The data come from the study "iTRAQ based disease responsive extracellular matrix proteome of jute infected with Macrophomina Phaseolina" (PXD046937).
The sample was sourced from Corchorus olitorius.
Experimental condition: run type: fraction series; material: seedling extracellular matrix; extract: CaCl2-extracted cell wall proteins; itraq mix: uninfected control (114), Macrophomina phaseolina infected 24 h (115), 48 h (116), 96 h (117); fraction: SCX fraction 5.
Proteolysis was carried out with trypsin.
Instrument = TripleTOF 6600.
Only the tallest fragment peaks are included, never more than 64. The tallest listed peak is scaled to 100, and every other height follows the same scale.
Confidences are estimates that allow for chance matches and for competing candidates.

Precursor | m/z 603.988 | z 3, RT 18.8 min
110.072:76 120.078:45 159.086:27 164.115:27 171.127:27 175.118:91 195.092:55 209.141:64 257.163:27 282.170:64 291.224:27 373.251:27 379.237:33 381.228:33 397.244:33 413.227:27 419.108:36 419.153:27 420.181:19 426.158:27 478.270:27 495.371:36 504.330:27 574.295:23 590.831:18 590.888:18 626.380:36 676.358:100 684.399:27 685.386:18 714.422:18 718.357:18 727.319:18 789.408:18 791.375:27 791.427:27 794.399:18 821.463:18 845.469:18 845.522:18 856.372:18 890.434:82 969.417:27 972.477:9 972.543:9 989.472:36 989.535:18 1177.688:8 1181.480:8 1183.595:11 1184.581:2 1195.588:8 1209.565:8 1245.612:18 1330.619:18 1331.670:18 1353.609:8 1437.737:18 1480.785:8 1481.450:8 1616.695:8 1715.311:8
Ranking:
1) (+144.10)-HVVFGHVVDGMDVVR 0.99
Theoretical neutral mass: 1808.9478 Da
Intensity explained: 39%
Bond coverage: 11 of 14
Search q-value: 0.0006
Organism: Corchorus olitorius
Neutral mass: 1808.942 Da
Assignments:
110.072 76 H immonium
120.078 45 unknown
159.086 27 unknown
164.115 27 unknown
171.127 27 unknown
175.118 91 y1
195.092 55 unknown
209.141 64 unknown
257.163 27 y2-17
282.170 64 b1
291.224 27 unknown
373.251 27 y3
379.237 33 unknown
381.228 33 b2
397.244 33 unknown
413.227 27 unknown
419.108 36 unknown
419.153 27 unknown
420.181 19 unknown
426.158 27 unknown
478.270 27 unknown
495.371 36 unknown
504.330 27 unknown
574.295 23 unknown
590.831 18 unknown
590.888 18 unknown
626.380 36 unknown
676.358 100 y6
684.399 27 b5
685.386 18 unknown
714.422 18 unknown
718.357 18 unknown
727.319 18 unknown
789.408 18 unknown
791.375 27 y7
791.427 27 unknown
794.399 18 unknown
821.463 18 b6
845.469 18 unknown
845.522 18 unknown
856.372 18 unknown
890.434 82 y8
969.417 27 unknown
972.477 9 y9-17
972.543 9 unknown
989.472 36 unknown
989.535 18 y9
1177.688 8 unknown
1181.480 8 unknown
1183.595 11 y11
1184.581 2 y11 iso1
1195.588 8 unknown
1209.565 8 unknown
1245.612 18 unknown
1330.619 18 y12
1331.670 18 unknown
1353.609 8 unknown
1437.737 18 b12
1480.785 8 unknown
1481.450 8 unknown
1616.695 8 unknown
1715.311 8 unknown